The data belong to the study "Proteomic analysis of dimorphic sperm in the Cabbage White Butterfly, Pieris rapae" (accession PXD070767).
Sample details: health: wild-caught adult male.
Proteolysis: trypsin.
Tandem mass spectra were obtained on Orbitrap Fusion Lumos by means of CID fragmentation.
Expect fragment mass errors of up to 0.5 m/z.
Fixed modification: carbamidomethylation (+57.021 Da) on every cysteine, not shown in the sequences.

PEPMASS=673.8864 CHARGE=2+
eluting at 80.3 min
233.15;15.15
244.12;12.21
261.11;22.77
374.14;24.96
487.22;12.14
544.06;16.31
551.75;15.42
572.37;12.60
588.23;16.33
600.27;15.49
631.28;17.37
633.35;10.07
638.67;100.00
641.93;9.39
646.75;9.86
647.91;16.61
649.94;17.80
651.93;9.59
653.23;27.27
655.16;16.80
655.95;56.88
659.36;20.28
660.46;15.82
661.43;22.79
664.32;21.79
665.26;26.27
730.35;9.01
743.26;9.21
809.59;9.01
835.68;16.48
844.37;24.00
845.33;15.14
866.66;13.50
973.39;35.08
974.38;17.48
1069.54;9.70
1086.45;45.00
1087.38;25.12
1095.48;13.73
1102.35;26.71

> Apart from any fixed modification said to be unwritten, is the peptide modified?
No, none.

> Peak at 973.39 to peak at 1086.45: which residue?
Taking the difference yields 113.06, in agreement with leucine or isoleucine (L/I), residue mass 113.08.

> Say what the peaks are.
a2 233.15; y2 or b2 261.11; y3 or b3 374.14; y4 487.22; y5 588.23; b5-NH3 or y11²⁺ 600.27; y6 659.36; y7 730.35; y8 844.37; y8 isotope 845.33; y9 973.39; y9 isotope 974.38; b10-NH3 or y10-NH3 1069.54; y10 1086.45; y10 isotope 1087.38

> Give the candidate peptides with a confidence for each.
FLLENAATIINK
Estimated probability: 0.99

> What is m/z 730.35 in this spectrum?
You are looking at y7 at m/z 730.35, which corresponds to the last 7 residues (AATIINK), charge 1+.